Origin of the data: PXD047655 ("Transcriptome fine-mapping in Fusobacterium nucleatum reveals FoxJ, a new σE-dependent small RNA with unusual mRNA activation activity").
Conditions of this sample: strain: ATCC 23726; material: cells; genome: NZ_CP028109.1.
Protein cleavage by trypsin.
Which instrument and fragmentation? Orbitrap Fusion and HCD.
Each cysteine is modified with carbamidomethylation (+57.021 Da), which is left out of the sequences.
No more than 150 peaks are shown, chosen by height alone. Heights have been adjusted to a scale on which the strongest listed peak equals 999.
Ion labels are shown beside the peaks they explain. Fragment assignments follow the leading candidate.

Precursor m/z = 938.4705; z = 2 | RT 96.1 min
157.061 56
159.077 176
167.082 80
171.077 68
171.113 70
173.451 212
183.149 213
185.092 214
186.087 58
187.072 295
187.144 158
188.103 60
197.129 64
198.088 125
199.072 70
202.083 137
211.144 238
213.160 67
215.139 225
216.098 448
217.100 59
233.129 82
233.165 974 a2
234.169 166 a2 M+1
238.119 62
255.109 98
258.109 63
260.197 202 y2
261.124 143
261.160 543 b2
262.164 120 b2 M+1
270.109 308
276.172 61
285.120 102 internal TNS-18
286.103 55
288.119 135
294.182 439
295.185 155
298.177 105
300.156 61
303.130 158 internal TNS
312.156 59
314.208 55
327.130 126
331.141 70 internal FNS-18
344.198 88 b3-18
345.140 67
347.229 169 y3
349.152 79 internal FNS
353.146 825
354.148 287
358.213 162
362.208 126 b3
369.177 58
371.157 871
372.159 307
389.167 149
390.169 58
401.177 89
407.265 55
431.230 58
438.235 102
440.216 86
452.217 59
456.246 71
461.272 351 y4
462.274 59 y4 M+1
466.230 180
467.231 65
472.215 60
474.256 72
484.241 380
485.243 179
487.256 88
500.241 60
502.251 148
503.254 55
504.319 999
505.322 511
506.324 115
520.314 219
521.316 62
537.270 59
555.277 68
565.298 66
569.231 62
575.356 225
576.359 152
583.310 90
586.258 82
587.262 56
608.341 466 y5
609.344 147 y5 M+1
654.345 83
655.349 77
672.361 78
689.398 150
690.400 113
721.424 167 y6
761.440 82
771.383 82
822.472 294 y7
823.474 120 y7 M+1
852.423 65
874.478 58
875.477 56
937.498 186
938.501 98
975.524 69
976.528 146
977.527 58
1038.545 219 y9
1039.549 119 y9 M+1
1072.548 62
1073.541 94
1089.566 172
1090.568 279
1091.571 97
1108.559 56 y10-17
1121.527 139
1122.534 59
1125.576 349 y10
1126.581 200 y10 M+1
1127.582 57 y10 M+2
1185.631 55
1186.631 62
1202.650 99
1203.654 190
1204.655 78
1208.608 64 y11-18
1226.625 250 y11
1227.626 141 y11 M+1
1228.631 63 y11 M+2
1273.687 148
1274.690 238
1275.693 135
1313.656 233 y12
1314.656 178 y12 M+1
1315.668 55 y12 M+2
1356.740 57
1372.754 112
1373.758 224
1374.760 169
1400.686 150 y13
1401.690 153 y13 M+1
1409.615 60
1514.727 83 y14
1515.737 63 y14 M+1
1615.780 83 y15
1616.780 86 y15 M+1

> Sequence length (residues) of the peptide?
Number of residues: 17.

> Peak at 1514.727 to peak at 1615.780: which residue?
The match is threonine (T): gap 101.053, residue mass 101.048.

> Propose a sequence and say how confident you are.
FLTNSSTSTDTLFNSIK
Posterior probability: 0.99
Alternative assignments: none
Probably co-isolated: DATTIVAINTNANAPIFK (2+, m/z 937.50): b2 187.072, b3 288.119, y2 294.182, b4 389.167, y3 407.265, b5 502.251, y4 504.319, y5 575.356, b7 672.361, y6 689.398, y8 874.478, y9 975.524, y10 1089.566, y11 1202.650, y12 1273.687, y13 1372.754